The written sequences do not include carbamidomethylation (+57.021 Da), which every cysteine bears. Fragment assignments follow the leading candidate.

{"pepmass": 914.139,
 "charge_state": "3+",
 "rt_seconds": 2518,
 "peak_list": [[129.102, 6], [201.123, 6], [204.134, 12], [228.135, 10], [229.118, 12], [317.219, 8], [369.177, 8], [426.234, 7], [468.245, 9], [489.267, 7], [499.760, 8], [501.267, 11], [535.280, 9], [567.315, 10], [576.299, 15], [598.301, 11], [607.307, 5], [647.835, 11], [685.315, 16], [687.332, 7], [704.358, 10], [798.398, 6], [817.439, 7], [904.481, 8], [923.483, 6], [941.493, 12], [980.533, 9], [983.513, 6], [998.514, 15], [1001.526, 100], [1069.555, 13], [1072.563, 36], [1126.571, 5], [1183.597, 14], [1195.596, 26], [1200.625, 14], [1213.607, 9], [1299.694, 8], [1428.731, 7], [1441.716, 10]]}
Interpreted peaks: y2 +GK at 204.134 | y3 +I at 317.219 | y5 +GD at 489.267 | y6 +S at 576.299 | y7 +Q at 704.358 | y8 +L at 817.439 | y9 +S at 904.481 | y10 +P at 1001.526 | y10++ at 501.267 | y11 +A at 1072.563 | y12 +Q at 1200.625 | y13 +V at 1299.694 | y14 +E at 1428.731 | b5 at 468.245 | b6 +V at 567.315 | b10 at 941.493 | b11 +G at 998.514 | b12 +A at 1069.555 | b13 +G at 1126.571 | b14 +S at 1213.607 | b16 +VE at 1441.716 | y1-H2O at 129.102 | y7-NH3 at 687.332 | y10-H2O at 983.513 | y12-NH3 at 1183.597 | b10-H2O at 923.483 | b14-H2O at 1195.596 | SL internal at 201.123 | VQ internal at 228.135 | VE internal at 229.118 | PGVD internal at 369.177 | PSLQ internal at 426.234
Best hit: VPGVDVSSSLGAGSVEVQAPSLQSGDIGK [probable]
Modifications: none
Formula: C116H194N32O44
Calculated monoisotopic mass: 2739.3927 Da
Protein match: AHNAK nucleoprotein (Ahnak, E9Q616)
Residues: 277-305

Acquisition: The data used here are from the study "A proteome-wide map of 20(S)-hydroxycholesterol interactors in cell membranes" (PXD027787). Sampled organism(s): Mus musculus. Sample conditions: strain: NIH3T3; material: cell lysate; extract: biotinylated 20(S)-hydroxycholesterol probe pulldown. The digesting enzyme was trypsin. The method of fragmentation was HCD.